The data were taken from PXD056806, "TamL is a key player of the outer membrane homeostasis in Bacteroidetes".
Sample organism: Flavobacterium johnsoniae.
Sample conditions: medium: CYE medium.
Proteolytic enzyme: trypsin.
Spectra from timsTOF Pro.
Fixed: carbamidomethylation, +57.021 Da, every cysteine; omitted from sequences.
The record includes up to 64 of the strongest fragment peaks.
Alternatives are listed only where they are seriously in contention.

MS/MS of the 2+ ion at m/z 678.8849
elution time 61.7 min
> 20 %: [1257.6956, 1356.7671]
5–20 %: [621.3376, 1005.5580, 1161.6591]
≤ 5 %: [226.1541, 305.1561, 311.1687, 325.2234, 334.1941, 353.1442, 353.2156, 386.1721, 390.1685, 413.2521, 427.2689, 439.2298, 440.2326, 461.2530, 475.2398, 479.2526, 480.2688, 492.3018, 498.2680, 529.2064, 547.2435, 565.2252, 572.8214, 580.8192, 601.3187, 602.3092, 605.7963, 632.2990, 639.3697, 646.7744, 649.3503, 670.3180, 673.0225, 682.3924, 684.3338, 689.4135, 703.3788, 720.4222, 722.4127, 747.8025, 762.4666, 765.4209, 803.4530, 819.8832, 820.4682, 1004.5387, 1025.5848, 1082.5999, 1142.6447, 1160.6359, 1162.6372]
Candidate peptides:
* VPGVGQVQIFGQK (near certain)
Mods: none; Chemical formula: C62H101N17O17; Mass error: -0.7 ppm; Intensity explained: 31%; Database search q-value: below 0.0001; Order taken from the database: G3-V4, G5-Q8, Q12-K13
Fragment matches: a3 at 226.1541; internal PGVG at 311.1687; a4 at 325.2234; b4 at 353.2156; internal PGVGQ at 439.2298; y4 at 479.2526; y11^2 at 580.8192; y6-NH3 at 703.3788; b8 at 765.4209; y9 at 1004.5387; b10 at 1025.5848; b11 at 1082.5999; y11 at 1160.6359; y12 at 1257.6956